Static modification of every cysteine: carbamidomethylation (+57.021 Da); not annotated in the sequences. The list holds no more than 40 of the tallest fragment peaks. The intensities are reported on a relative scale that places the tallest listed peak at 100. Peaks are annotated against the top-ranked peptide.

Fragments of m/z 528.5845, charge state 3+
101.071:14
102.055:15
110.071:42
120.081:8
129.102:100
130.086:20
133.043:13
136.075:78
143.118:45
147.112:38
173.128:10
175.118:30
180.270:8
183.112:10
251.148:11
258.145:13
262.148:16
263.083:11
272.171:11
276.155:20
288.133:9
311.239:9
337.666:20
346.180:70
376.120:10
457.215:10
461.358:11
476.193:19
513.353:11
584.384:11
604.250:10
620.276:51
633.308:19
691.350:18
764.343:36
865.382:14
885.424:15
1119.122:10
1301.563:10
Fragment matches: {"147.112": "y1", "276.155": "y2", "633.308": "y5", "764.343": "y6", "865.382": "y7", "620.276": "b5", "129.102": "y1-H2O", "130.086": "y1-NH3", "258.145": "y2-H2O", "457.215": "GREN internal", "102.055": "immonium E", "136.075": "immonium Y"}
Best candidate: YGRENVTMDEIEK
Reliability: almost certain
Runners-up: none
PTMs: none
Theoretical neutral mass: 1582.7297 Da
Cleavages seen: 6 of 12
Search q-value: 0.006
Observed mass: 1582.732 Da

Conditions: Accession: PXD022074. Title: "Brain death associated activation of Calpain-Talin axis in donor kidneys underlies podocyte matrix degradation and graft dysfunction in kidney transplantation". Organism(s): Homo sapiens. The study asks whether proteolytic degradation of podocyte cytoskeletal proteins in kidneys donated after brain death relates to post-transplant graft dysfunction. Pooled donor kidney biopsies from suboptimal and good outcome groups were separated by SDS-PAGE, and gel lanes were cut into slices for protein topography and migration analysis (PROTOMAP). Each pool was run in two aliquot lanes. Sample details: run type: fraction series; material: kidney cortex biopsy, pooled; fraction: gel slice 06. Peptides were produced with trypsin as the protease. Measured on Q Exactive HF.